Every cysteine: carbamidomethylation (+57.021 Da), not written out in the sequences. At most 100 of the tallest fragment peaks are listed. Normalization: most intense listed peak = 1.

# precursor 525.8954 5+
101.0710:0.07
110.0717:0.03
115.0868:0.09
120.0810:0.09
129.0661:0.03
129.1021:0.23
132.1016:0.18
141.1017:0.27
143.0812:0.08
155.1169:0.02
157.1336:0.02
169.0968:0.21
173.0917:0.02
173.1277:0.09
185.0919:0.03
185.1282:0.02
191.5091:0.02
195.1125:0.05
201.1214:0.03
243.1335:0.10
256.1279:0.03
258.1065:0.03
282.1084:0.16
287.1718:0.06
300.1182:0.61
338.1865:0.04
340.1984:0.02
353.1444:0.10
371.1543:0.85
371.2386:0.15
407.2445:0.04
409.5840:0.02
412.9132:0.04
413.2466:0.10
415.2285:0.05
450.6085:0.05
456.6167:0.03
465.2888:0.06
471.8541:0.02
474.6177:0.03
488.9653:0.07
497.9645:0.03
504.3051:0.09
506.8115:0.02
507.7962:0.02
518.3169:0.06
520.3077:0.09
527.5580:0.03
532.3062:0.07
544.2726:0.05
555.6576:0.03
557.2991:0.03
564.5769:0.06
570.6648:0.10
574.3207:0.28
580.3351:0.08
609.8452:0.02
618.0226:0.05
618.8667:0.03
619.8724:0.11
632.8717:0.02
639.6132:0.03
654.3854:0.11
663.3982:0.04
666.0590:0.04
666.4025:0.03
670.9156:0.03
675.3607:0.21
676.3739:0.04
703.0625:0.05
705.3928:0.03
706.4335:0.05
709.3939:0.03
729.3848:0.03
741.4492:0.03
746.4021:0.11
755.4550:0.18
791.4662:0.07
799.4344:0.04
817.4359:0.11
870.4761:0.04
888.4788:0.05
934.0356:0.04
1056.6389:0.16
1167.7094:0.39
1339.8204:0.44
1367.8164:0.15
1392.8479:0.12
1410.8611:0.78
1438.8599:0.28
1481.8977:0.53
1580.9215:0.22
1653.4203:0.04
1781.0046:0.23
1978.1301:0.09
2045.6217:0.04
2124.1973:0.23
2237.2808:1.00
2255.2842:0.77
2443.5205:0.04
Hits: {"APSDPRLRQFLQKSLAAATGKQEL": 0.90}
Formula: C115H193N35O35
Monoisotopic mass: 2624.4398 Da
Mass error: +0.3 ppm
Share of listed intensity explained: 44%
Bond coverage: 11 of 23
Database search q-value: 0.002
Source protein: Somatostatin (Sst, P60041)
Taxon: Mus musculus
Residues whose order the peaks leave open: A1-P2, P5-Q12, K13-L15, G20-K21, Q22-E23
Peak annotations: [(2237.28, "b21"), (371.15, "b4"), (2255.28, "y20"), (300.12, "internal PSD"), (574.32, "y5"), (141.10, "a2"), (675.36, "y6"), (169.10, "b2"), (132.10, "y1"), (282.11, "internal PSD-H2O"), (746.40, "y7"), (817.44, "y8"), (243.13, "y2-H2O"), (353.14, "b4-H2O"), (120.08, "imm. F"), (101.07, "imm. Q"), (287.17, "internal TGK"), (415.23, "internal TGKQ"), (888.48, "y9"), (870.48, "y9-H2O"), (799.43, "y8-H2O"), (338.19, "y6 2+"), (256.13, "b3"), (729.38, "y7-NH3"), (705.39, "b12 2+"), (557.30, "y5-NH3")]

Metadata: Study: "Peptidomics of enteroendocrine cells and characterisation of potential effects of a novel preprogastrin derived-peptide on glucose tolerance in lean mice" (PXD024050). This sample is of Mus musculus origin. No digest: the peptides were measured without adding a protease. Instrument = Q Exactive.